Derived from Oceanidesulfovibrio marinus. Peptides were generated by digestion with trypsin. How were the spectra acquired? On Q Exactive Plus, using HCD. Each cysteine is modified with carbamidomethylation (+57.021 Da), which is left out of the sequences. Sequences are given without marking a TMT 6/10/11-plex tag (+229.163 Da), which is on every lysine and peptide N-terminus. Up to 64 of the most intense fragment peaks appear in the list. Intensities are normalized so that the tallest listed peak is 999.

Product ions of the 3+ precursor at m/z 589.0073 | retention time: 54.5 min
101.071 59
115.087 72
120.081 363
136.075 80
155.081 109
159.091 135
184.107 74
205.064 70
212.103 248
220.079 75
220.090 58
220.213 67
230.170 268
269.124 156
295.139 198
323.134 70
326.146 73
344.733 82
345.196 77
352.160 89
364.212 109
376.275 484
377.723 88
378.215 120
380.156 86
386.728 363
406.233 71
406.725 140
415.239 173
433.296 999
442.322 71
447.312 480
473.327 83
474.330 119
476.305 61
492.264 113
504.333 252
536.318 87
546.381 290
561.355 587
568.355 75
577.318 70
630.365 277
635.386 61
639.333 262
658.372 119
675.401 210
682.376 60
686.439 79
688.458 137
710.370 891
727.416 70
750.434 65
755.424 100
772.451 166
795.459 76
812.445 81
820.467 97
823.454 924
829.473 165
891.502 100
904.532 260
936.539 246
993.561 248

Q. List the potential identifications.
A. DFFALLGPNGAGK
Confidence: 99%
Alternatives: n/a

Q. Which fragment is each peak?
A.
* 120.081 = imm. F
* 155.081 = internal-GP
* 184.107 = internal-PN-CO
* 212.103 = internal-PN
* 230.170 = cleaved tag
* 269.124 = internal-GPN
* 326.146 = internal-GPNG
* 345.196 = b1
* 376.275 = y1
* 378.215 = y6-NH3 2+
* 386.728 = y6 2+
* 406.725 = y7-NH3 2+
* 415.239 = y7 2+
* 433.296 = y2
* 492.264 = b2
* 504.333 = y3
* 561.355 = y4
* 639.333 = b3
* 658.372 = y5-NH3
* 675.401 = y5
* 682.376 = a4
* 710.370 = b4
* 755.424 = y6-NH3
* 772.451 = y6
* 795.459 = a5
* 812.445 = y7-NH3
* 823.454 = b5
* 829.473 = y7
* 936.539 = b6
* 993.561 = b7

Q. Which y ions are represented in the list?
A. y1, y2, y3, y4, y5, y6 and y7.

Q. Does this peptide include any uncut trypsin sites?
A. It has none.

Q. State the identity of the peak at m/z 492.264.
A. The peak at m/z 492.264 is b2: the first 2 residues (DF), charge 1+.